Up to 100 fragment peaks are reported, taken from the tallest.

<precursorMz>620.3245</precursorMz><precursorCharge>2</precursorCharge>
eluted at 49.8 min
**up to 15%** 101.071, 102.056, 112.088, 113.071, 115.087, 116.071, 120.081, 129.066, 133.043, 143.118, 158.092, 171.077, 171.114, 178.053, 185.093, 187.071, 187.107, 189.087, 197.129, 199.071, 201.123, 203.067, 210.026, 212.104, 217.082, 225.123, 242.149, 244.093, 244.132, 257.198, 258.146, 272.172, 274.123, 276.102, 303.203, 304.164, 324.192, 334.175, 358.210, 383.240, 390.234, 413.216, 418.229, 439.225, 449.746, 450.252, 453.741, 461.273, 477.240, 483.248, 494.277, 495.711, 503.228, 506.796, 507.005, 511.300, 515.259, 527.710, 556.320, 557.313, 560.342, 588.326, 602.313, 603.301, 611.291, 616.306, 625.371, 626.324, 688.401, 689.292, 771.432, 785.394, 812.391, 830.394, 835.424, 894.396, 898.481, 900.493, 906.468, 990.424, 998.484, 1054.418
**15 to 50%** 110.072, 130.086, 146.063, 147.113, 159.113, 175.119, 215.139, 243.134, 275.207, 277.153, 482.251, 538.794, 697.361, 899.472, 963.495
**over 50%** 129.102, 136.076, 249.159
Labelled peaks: 147.113 y1+ | 275.207 y2+ | 390.234 y3+ | 461.273 y4+ | 560.342 y5+ | 688.401 y6+ | 835.424 y7+ | 906.468 y8+ | 453.741 y8++ | 963.495 y9+ | 482.251 y9++ | 538.794 y10++ | 277.153 b2+ | 334.175 b3+ | 129.102 y1-H2O+ | 130.086 y1-NH3+ | 257.198 y2-H2O+ | 771.432 y7-CH4SO+ | 450.252 y9-CH4SO++ | 506.796 y10-CH4SO++ | 616.306 b6-CH4SO+ | 249.159 a2+ | 588.326 precursor-CH4SO++ | 242.149 internal-LGA | 276.102 internal-GAM(+15.99) | 101.071 imm Q | 136.076 imm Y
Candidate: YLGAM(+15.99)QVADKK, almost certain, 99%
PTMs: oxidation on M5; Calculated mass: 1238.6329 Da; Bonds covered: 10 of 10; From protein: Beta-catenin-like protein 1 (CTNNBL1, Q8WYA6); Taxon: Homo sapiens; Observed mass: 1238.634 Da

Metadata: Sampled organism(s): Homo sapiens. Sample conditions: strain: primary erythroid progenitor (CFU-E) cells; material: whole cell lysate; clinical group: healthy donor; treatment: unstimulated, growth factor deprived; method: label-free LC-MS/MS, Q Exactive. The proteins had been digested by trypsin. Which fragmentation method? HCD.